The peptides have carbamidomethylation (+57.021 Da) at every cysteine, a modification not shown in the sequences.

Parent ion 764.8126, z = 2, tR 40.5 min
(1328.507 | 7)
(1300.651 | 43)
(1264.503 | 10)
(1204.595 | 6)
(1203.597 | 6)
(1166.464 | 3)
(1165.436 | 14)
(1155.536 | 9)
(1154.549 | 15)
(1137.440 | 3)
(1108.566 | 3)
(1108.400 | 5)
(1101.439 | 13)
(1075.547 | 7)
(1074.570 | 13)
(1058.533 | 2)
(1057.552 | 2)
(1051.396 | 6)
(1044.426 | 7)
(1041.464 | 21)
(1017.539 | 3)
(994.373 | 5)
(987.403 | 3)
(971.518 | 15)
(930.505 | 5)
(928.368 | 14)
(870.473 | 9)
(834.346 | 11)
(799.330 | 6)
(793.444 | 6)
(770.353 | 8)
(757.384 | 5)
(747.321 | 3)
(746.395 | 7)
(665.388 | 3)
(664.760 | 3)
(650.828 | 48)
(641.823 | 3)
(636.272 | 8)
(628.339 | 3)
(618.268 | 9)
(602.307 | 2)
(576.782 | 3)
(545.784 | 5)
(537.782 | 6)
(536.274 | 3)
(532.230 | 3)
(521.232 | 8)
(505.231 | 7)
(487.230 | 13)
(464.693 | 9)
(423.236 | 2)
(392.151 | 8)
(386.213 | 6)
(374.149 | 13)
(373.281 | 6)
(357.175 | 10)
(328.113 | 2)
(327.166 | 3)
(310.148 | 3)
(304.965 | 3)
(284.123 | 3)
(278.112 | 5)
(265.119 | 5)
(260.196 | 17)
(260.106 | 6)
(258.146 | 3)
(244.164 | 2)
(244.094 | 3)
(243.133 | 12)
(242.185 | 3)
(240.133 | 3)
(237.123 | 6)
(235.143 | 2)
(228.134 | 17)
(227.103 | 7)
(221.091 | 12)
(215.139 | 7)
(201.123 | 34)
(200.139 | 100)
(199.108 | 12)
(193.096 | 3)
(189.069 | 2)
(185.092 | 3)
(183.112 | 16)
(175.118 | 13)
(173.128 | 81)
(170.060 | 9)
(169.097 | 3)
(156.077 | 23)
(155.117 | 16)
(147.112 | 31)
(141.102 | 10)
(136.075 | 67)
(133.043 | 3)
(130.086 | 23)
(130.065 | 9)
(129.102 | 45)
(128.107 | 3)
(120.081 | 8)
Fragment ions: immonium C(cam) = 133.043 | immonium Y = 136.075 | y1 = 156.077 | a2 = 173.128 | b2-H2O = 183.112 | b2 = 201.123 | internal-YGG = 278.112 | y3-CH4SO = 310.148 | y3 = 374.149 | y4-CH4SO = 423.236 | y4 = 487.230 | y5 = 618.268 | y12++ = 664.760 | y6 = 747.321 | y7 = 834.346 | y9-CH4SO = 987.403 | y8 = 994.373 | y10-CH4SO = 1044.426 | y9 = 1051.396 | y11-CH4SO = 1101.439 | y10 = 1108.400 | y11 = 1165.436 | y12-CH4SO = 1264.503 | y12 = 1328.507
Shortlist:
  TVYGGGCSEMLM[+15.9949]AH [99%]
Molecular formula: C62H97N17O22S3
Calculated mass: 1527.6156 Da
Share of listed intensity explained: 32%
Bonds covered: 11 of 13
Taxon: Mus musculus

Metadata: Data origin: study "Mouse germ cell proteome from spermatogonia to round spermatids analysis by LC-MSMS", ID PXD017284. In terms of species, the sample is from Mus musculus. Conditions of this sample: material: male germ cells; time: round spermatids; fraction: fraction 1. The peptides come from proteins digested with trypsin. MS instrument: Q Exactive HF | fragmentation: HCD.